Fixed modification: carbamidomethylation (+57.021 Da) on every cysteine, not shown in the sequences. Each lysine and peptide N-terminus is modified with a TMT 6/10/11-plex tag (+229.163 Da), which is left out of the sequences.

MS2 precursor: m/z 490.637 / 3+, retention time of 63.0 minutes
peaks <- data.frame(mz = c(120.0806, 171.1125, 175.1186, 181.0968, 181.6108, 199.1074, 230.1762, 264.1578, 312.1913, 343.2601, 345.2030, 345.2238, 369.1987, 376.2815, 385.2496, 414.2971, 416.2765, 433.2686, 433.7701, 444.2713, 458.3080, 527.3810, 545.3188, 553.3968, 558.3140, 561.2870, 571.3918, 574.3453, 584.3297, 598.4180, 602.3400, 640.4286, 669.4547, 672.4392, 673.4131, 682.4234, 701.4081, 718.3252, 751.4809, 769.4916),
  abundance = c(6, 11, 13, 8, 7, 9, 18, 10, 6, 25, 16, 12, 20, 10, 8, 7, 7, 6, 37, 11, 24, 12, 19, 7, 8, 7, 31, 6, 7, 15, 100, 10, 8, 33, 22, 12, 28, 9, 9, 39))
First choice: DVTGVPTLLVAR [high]
Molecular formula: C63[13C]4H117N16[15N]O19 | Theoretical neutral mass: 1468.8816 Da | Explained intensity: 51% | Backbone bonds with an ion: 7 of 11 | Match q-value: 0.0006 | Measured neutral mass: 1468.889 Da | Termini: one end was not made by the enzyme
Ion assignments:
175.12 y1
345.22 y3
458.31 y4
571.39 y5
672.44 y6
769.49 y7
385.25 y7(2+)
602.34 b4
701.41 b5
751.48 y7-H2O
171.11 int VA
181.10 int PT-H2O
199.11 int PT
312.19 int PTL

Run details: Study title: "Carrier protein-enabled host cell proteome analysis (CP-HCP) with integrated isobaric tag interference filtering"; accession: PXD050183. Organism(s): Escherichia coli. The sample: strain: DH5-alpha; material: cell lysate digest; medium: LB broth. The proteins were cleaved with trypsin. The fragmentation method was HCD, and the measurements were made on Orbitrap Fusion.